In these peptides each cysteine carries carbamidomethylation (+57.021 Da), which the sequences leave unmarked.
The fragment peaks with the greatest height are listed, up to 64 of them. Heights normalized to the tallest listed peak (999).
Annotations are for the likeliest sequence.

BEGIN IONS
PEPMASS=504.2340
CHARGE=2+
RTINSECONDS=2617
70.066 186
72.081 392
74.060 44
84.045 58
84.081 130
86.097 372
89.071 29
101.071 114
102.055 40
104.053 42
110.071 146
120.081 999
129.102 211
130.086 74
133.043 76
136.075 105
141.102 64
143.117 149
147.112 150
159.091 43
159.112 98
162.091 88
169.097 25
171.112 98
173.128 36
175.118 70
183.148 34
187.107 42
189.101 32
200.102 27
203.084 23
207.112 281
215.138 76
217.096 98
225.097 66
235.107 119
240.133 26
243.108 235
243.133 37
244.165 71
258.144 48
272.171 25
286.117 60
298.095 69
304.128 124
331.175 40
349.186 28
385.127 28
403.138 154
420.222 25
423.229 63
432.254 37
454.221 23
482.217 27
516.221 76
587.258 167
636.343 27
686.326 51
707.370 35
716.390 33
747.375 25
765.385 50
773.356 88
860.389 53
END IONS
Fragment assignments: 243.108 y(2) | 403.138 y(3) | 516.221 y(4) | 587.258 y(5) | 686.326 y(6) | 773.356 y(7) | 860.389 y(8) | 235.107 b(2) | 225.097 y(2)-H2O | 385.127 y(3)-H2O | 217.096 b(2)-H2O | 304.128 b(3)-H2O | 207.112 a(2) | 143.117 int VA-CO | 159.112 int SV-CO | 169.097 int SV-H2O | 171.112 int VA | 187.107 int SV | 240.133 int SVA-H2O | 258.144 int SVA | 298.095 int CH | 482.217 int ALCH | 72.081 V immonium | 86.097 L/I immonium | 110.071 H immonium | 120.081 F immonium | 133.043 C(cam) immonium
Putative peptide: FSSVALCHS, probability 99%
Modified residues: only the fixed ones
Elemental formula: C43H66N12O14S
Precursor error: -0.8 ppm
Matched intensity: 65%
Taxon: Sparus aurata
Precursor neutral mass: 1006.453 Da
Order taken from the database: H8-S9

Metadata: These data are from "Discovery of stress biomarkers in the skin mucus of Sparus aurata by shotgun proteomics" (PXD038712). Organism of origin: Sparus aurata. Conditions of this sample: material: skin mucus; treatment: repeated net-handling. Digestion: trypsin. Spectrometer: Q Exactive.